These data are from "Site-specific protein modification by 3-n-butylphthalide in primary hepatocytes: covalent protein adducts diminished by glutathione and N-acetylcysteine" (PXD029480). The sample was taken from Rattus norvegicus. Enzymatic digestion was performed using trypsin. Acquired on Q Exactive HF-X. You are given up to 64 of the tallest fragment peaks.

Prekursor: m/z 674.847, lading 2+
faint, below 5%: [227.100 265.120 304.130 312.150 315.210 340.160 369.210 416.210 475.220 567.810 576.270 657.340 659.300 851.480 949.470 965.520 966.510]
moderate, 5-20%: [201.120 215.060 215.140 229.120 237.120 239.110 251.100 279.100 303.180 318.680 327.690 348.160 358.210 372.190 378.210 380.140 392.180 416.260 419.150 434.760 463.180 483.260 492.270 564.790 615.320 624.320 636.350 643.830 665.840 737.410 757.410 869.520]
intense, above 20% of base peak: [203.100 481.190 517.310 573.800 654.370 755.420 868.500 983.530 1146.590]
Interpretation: TTYDLTHTLQR [0.99]
Backbone bonds with an ion: 9 of 10
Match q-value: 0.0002
Protein: Phosphatidylinositol-3-phosphatase SAC1 (Sacm1l, Q9ES21)
Protein positions: 135-145
Organism: Rattus norvegicus
Observed mass: 1347.679 Da
Termini: one end was not made by the enzyme
Stretches of unproven order: Q10-R11
Explained peaks: y_6+ 755.420 | y_5+ 654.370 | y_8+ 983.530 | y_9+ 1146.590 | y_4+ 517.310 | y_7+ 868.500 | b_2+ 203.100 | y_9++ 573.800 | b_4+ 481.190 | YD internal 279.100 | y_3+ 416.260 | y_8++ 492.270 | y_7++ 434.760 | b_3-H2O+ 348.160 | y_9-H2O++ 564.790 | y_5++ 327.690 | y_10++ 624.320 | y_2+ 303.180 | parent-H2O++ 665.840 | y_5-H2O+ 636.350 | b_4-H2O+ 463.180 | y_6++ 378.210 | LT internal 215.140 | y_10-H2O++ 615.320 | y_6-H2O+ 737.410 | YDL internal 392.180 | y_5-H2O++ 318.680 | DL internal 229.120 | y_8-H2O++ 483.260 | y_7-NH3+ 851.480 | y_8-H2O+ 965.520 | y_8-NH3+ 966.510 | TY internal 265.120 | y_6-H2O++ 369.210 | b_5-H2O+ 576.270 | THT internal 340.160